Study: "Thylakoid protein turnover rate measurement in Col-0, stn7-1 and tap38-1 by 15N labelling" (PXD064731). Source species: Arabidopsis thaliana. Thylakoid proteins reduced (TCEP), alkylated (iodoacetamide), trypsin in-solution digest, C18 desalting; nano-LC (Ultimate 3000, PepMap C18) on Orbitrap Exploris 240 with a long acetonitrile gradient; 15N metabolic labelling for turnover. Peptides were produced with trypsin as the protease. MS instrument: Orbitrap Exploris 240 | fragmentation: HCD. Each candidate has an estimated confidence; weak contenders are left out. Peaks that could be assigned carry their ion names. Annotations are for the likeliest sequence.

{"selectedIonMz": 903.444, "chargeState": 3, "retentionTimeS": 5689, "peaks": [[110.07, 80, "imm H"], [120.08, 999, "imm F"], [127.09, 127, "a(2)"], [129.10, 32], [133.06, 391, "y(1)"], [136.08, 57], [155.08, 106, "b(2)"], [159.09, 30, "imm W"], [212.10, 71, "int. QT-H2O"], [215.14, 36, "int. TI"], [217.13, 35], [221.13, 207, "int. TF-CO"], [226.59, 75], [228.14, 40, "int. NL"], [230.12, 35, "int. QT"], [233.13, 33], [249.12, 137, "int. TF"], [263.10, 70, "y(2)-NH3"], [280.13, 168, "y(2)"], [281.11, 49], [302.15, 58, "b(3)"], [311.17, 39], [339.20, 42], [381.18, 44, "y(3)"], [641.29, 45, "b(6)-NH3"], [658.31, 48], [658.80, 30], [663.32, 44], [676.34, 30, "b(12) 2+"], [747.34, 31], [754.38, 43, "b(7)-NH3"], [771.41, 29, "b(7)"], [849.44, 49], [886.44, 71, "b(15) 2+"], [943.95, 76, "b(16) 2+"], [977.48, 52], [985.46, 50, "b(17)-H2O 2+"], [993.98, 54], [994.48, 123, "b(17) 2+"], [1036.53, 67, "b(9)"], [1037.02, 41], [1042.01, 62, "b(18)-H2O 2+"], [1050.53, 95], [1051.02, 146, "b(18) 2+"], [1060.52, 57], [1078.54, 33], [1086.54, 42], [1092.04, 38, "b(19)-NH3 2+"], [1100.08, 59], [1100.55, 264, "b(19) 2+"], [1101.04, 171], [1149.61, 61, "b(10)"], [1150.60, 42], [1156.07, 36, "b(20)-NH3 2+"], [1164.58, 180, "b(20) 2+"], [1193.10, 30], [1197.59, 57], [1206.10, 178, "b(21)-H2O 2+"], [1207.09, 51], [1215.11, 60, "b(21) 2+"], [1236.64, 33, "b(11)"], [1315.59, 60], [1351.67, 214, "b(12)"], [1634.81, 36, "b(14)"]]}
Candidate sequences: {"GPFENLLQHLSDPWHN(deam)TIVQTFN": "95%"}
Modified residues: deamidation on N16 | Precursor neutral mass: 2707.310 Da | Order taken from the database: G1-P2, E4-L7, Q8-H9, P13-W14